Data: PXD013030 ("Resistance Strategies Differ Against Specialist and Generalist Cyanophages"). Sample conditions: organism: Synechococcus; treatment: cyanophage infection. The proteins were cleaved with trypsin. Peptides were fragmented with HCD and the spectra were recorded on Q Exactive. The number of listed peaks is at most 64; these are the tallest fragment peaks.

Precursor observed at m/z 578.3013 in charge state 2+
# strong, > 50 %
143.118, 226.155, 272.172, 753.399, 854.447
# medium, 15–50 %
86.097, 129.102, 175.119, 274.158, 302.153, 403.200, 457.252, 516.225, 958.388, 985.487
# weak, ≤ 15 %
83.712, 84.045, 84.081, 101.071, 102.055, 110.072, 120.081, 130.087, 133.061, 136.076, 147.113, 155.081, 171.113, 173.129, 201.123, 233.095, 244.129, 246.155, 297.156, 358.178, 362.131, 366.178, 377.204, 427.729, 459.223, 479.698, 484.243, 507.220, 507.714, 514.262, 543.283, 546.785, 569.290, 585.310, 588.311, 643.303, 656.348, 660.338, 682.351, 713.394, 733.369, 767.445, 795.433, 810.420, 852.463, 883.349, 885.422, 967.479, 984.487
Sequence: [+57.0215]-LMTPAQPQGR - 85%
PTMs: carbamidomethylation on the N-terminus; Share of listed intensity explained: 53%; Bonds covered: 7 of 9; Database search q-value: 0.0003; Order not fixed by the main ion series: P7-G9
Peak annotations:
84.045 imm Q-NH3
86.097 imm L/I
101.071 imm Q
143.118 a1
171.113 b1
175.119 y1
233.095 int(MT)
274.158 a2
297.156 int(PAQ)
302.153 b2
377.204 y7^2+
403.200 b3
427.729 y8^2+
457.252 y4
484.243 y9-H2O^2+
569.290 p-H2O^2+
585.310 y5
656.348 y6
753.399 y7
854.447 y8
967.479 y9-H2O
985.487 y9